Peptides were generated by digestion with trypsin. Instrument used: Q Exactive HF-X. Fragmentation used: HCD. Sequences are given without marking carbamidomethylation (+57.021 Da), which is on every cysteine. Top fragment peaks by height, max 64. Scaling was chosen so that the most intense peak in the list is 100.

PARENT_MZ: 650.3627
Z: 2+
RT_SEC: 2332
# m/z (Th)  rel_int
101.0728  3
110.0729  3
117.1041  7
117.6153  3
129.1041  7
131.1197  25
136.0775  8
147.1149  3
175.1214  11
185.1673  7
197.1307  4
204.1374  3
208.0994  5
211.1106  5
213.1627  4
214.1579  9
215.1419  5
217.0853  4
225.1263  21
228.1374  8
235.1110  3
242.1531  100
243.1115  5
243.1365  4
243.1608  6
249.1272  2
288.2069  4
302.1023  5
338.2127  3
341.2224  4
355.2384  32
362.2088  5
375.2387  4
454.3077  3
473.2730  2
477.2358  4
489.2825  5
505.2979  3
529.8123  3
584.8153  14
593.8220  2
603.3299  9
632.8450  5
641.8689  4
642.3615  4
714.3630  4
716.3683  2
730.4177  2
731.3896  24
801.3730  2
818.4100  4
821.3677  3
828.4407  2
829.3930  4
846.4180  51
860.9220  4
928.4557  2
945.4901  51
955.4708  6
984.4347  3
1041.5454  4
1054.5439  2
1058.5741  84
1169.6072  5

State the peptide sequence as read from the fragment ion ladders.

Charge 2+ and m/z 650.3627 put the neutral mass of the precursor at 1298.711 Da.

The y ladder begins at 19.018 (water plus a proton) and is read from the C-terminus:
y1 175.1214: +156.1036 = R
y2 288.2069: +113.0855 = L/I
y3 375.2387: +87.0318 = S
y4 489.2825: +114.0438 = N
y5 603.3299: +114.0474 = N
y6 731.3896: +128.0597 = Q
y7 846.4180: +115.0284 = D
y8 945.4901: +99.0721 = V
y9 1058.5741: +113.0840 = L/I
Step from the final y ion to the whole peptide (MH+): 241.14 = tentatively L/I + Q, order unknown

b ladder, read from the N-terminal end, beginning with a proton (1.007):
b2 242.1531: +241.1458 = tentatively L/I + Q, order unknown
b3 355.2384: +113.0853 = L/I
b4 454.3077: +99.0693 = V

From these steps alone: <241.1458>LVDQNNSLR. Each L may be isoleucine.

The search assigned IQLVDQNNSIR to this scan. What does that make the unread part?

241.1458 = IQ (calculated 241.143)
The peptide's calculated mass is 1298.694 Da.

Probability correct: 0.99
Annotated peaks: {"101.0728": "imm(Q)", "175.1214": "y1", "185.1673": "internal-LV-CO", "213.1627": "internal-LV", "214.1579": "a2", "225.1263": "b2-NH3", "242.1531": "b2", "243.1115": "internal-QN", "288.2069": "y2", "338.2127": "b3-NH3", "341.2224": "internal-QLV", "355.2384": "b3", "375.2387": "y3", "454.3077": "b4", "489.2825": "y4", "584.8153": "y10-H2O²⁺", "593.8220": "y10²⁺", "603.3299": "y5", "714.3630": "y6-NH3", "731.3896": "y6", "829.3930": "y7-NH3", "846.4180": "y7", "928.4557": "y8-NH3", "945.4901": "y8", "1041.5454": "y9-NH3", "1058.5741": "y9", "1169.6072": "y10-NH3"}